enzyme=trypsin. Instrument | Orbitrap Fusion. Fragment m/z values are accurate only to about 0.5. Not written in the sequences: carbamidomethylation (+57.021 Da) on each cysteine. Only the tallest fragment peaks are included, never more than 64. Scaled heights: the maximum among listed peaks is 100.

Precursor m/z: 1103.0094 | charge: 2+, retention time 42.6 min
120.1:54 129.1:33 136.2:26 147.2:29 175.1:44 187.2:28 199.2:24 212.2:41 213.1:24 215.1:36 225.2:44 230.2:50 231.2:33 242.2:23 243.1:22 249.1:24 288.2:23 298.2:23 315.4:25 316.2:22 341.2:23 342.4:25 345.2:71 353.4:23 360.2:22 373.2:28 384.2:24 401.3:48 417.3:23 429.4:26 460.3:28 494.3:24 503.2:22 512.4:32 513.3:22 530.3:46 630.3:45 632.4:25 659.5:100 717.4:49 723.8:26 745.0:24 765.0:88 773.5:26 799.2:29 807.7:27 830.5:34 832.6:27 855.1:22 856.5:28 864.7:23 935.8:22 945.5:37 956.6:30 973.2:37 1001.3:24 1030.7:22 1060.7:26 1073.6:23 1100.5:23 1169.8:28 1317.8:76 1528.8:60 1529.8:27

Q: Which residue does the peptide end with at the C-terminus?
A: Residue: arginine (R).

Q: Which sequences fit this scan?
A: ELGFTEPNPCDDLSGIDVAR
Assignment confidence: almost certain
Also possible: none in contention

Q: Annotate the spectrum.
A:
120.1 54 Imm-F
129.1 33 ?
136.2 26 ?
147.2 29 ?
175.1 44 y1
187.2 28 ?
199.2 24 ?
212.2 41 ?
213.1 24 ?
215.1 36 a2
225.2 44 b2-H2O
230.2 50 ?
231.2 33 ?
242.2 23 ?
243.1 22 b2
249.1 24 ?
288.2 23 ?
298.2 23 ?
315.4 25 ?
316.2 22 ?
341.2 23 ?
342.4 25 ?
345.2 71 y3
353.4 23 ?
360.2 22 ?
373.2 28 ?
384.2 24 ?
401.3 48 ?
417.3 23 ?
429.4 26 ?
460.3 28 y4
494.3 24 ?
503.2 22 ?
512.4 32 ?
513.3 22 ?
530.3 46 b5-H2O
630.3 45 y6
632.4 25 ?
659.5 100 y12^2
717.4 49 y7
723.8 26 ?
745.0 24 ?
765.0 88 y14^2
773.5 26 ?
799.2 29 ?
807.7 27 ?
830.5 34 y8
832.6 27 ?
855.1 22 ?
856.5 28 ?
864.7 23 ?
935.8 22 ?
945.5 37 y9
956.6 30 ?
973.2 37 ?
1001.3 24 ?
1030.7 22 ?
1060.7 26 y10
1073.6 23 ?
1100.5 23 ?
1169.8 28 ?
1317.8 76 y12
1528.8 60 y14
1529.8 27 y14 iso1

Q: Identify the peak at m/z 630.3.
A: The peak at m/z 630.3 is y6: the last 6 residues (GIDVAR), charge 1+.